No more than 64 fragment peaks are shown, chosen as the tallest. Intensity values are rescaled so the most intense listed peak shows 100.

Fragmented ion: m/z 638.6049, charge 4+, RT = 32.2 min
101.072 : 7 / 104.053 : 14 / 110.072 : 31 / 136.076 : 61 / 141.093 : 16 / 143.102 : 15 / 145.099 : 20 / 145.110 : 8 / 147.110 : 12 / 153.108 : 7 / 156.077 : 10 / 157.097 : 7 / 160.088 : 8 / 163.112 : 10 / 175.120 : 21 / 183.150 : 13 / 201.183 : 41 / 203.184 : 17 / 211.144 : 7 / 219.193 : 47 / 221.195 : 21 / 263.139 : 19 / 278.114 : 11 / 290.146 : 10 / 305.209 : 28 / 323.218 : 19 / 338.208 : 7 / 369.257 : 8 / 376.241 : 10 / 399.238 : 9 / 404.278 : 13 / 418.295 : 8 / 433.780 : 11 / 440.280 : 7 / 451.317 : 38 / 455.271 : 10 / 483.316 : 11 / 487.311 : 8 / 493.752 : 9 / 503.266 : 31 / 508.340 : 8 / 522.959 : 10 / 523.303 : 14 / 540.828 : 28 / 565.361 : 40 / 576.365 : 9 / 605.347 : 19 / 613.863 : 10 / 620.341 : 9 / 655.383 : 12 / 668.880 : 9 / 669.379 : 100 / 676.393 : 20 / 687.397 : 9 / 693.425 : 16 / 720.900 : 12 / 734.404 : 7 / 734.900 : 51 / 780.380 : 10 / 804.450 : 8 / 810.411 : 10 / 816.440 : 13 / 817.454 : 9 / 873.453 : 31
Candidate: (itraq8)-K(itraq8)EVDEQMYNIQNK(itraq8)
Conf.: confident, 99%
Modifications: an iTRAQ 8-plex tag on the N-terminus, an iTRAQ 8-plex tag on K1 and an iTRAQ 8-plex tag on K13
Molecular formula: C90[13C]21H183N28[15N]3O34S
Calculated mass: 2550.3880 Da
Share of listed intensity explained: 43%
Bond coverage: 12 of 12
Specificity: one end was not made by the enzyme
Stretches of unproven order: none
What each peak is: 451.317 -> y1, 565.361 -> y2, 693.425 -> y3, 369.257 -> b1++, 433.780 -> b2++, 483.316 -> b3++, 540.828 -> b4++, 605.347 -> b5++, 669.379 -> b6++, 734.900 -> b7++, 816.440 -> b8++, 873.453 -> b9++, 676.393 -> y3-NH3, 278.114 -> internal YN, 101.072 -> imm Q, 104.053 -> imm M, 136.076 -> imm Y

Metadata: Sample origin: Penaeus vannamei. Proteins were subjected to digestion with trypsin. Instrument | Q Exactive HF.